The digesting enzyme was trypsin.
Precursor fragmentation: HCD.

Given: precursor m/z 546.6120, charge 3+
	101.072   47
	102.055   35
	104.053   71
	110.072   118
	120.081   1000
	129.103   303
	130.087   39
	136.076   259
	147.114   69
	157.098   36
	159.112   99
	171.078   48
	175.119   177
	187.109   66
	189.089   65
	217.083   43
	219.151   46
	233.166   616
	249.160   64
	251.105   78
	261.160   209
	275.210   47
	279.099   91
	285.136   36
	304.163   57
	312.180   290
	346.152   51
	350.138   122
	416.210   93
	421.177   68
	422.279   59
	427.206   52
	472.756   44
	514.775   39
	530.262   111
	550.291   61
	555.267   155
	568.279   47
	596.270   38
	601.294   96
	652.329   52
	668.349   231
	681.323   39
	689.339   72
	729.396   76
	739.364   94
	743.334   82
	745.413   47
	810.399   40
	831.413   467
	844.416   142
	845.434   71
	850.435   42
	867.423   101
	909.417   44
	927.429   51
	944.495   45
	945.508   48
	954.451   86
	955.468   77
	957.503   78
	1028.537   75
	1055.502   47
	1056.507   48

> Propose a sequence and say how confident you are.
FLDYAAIDKAPEER
Reliability: 99%
Lower-ranked matches: none found

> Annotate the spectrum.
imm. E = 102.06, imm. F = 120.08, imm. Y = 136.08, y1 = 175.12, a2 = 233.17, DY-CO internal = 251.11, b2 = 261.16, DY internal = 279.10, y2 = 304.16, DYA internal = 350.14, y9++ = 514.78, y4 = 530.26, y10++ = 550.29, y5 = 601.29, b6 = 681.32, y12++ = 689.34, y6 = 729.40, y7 = 844.42, y8 = 957.50, y9 = 1028.54

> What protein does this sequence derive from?
Elongation factor Tu, mitochondrial (TUF1, P02992), residues 80 to 93.

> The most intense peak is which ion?
What appears at m/z 120.081 is imm. F, namely the immonium ion of phenylalanine.

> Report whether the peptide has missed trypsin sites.
1 skipped, after K9.

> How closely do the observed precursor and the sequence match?
Computed m/z 546.6105, giving +2.7 ppm error.